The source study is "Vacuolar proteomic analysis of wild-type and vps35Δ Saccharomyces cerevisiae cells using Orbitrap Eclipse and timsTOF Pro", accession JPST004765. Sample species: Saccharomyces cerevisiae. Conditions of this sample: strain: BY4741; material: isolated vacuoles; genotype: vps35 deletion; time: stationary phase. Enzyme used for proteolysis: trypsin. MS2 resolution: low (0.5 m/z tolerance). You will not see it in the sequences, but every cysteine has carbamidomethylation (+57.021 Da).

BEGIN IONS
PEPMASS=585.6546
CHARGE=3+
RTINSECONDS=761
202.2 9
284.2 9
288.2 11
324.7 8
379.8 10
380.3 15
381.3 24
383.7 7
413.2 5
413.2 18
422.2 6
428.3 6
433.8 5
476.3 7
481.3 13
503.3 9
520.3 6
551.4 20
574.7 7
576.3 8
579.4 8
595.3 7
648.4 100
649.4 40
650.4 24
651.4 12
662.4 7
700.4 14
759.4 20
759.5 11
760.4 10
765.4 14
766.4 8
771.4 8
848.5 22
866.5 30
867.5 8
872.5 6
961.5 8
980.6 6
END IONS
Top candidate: AVAHTVADTLQPGLPHK (very strong, 99%)
Modified residues: none
Monoisotopic mass: 1753.9475 Da
Error: -3.2 ppm
Explained intensity: 62%
Cleavages seen: 7 of 16
Organism: Saccharomyces cerevisiae
Neutral mass: 1753.942 Da
Order not shown by the fragments: A1-V6, A7-D8, L10-Q11, G13-L14, H16-K17
Fragment ions: y2 284.2, y6++ 324.7, y3 381.3, b9++ 433.8, y4-H2O 476.3, b10-H2O++ 481.3, y5 551.4, b6 579.4, y6 648.4, y6 isotope 649.4, y7-NH3 759.4, b8 765.4, b8 isotope 766.4, b9-H2O 848.5, b9 866.5, b9 isotope 867.5, y8-NH3 872.5, b10-H2O 961.5